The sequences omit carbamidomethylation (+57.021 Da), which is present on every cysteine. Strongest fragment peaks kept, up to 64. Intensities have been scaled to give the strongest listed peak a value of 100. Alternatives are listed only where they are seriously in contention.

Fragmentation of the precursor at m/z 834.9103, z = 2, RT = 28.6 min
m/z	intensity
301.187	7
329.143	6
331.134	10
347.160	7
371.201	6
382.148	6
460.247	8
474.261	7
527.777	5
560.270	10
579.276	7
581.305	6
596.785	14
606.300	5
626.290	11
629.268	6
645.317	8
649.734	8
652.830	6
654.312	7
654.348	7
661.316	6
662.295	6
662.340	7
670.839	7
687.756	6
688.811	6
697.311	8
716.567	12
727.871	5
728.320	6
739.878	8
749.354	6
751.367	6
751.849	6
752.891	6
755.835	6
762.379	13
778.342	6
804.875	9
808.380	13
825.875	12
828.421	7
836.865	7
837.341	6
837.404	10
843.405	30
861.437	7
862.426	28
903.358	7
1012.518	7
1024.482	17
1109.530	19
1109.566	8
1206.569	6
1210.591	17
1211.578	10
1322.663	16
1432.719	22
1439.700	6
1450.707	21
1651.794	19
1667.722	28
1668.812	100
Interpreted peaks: {"347.160": "y3 +QAE", "460.247": "y4 +L", "645.317": "y6 +GQ", "808.380": "y7 +Y", "661.316": "b7", "861.437": "b9 +SL", "1024.482": "b10 +Y", "1322.663": "b13 +GQL", "1450.707": "b14 +Q", "329.143": "y3-H2O", "843.405": "b9-H2O", "596.785": "b12-NH3^2", "652.830": "b13-H2O^2", "1432.719": "b14-H2O", "1668.812": "parent"}
Ranked matches:
#1 TGKTSADSLYGQLQAE, 0.70
Measured neutral mass: 1667.806 Da

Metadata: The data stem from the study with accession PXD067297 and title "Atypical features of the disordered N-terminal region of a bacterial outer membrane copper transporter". Sampled organism(s): Caulobacter vibrioides NA1000. Sample details: strain: NA1000; medium: PYE. Digested with trypsin. For these measurements the instrument was timsTOF Pro.